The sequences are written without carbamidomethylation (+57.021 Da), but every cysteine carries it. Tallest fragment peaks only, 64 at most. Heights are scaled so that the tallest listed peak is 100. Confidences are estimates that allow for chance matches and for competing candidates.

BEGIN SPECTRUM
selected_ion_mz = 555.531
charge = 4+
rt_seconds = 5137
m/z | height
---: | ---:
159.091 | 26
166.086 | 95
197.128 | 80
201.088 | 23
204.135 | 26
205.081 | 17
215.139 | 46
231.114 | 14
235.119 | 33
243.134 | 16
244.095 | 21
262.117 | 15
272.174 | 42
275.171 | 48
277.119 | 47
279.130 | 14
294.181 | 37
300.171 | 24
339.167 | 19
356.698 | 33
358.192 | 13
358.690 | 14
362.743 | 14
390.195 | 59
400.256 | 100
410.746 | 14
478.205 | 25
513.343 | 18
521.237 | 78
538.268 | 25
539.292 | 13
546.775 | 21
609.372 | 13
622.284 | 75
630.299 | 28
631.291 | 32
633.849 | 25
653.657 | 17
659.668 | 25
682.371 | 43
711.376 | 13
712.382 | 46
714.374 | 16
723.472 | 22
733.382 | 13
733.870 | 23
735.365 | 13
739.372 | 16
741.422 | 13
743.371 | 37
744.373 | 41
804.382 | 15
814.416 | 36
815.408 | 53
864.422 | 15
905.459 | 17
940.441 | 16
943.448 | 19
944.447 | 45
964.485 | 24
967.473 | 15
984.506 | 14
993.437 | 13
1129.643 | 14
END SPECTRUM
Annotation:
  215.139 a2
  243.134 b2
  275.171 y3
  339.167 b3-H2O
  390.195 y4
  521.237 y5
  622.284 y6
  659.668 y17^3+
  733.870 b12-H2O^2+
  735.365 y7
  743.371 b6
  864.422 y8
  967.473 b8-H2O
  993.437 y9
Likeliest peptide: ELNEEKLEKLEELTMDGAK
Confidence: 0.99
Chemical formula: C94H159N23O36S; Monoisotopic mass: 2218.1039 Da; Backbone bonds with an ion: 9 of 18; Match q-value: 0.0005; From protein: Nucleolar protein 56 (Nop56, G3H451); Stretches of unproven order: E1-L2, N3-K6, L7-L10, G17-K19

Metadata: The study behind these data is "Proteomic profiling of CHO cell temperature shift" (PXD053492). Sampled organism(s): Cricetulus griseus. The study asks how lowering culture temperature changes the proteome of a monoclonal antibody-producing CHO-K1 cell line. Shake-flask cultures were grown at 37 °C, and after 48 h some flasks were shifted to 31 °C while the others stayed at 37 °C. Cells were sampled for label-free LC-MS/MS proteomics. Recorded for this sample: strain: CHO-K1 (monoclonal antibody producing); material: cells; medium: SFM-II; treatment: 37 °C (no shift). Protease for the digest: trypsin. Fragmentation by HCD; spectra measured on Orbitrap Eclipse.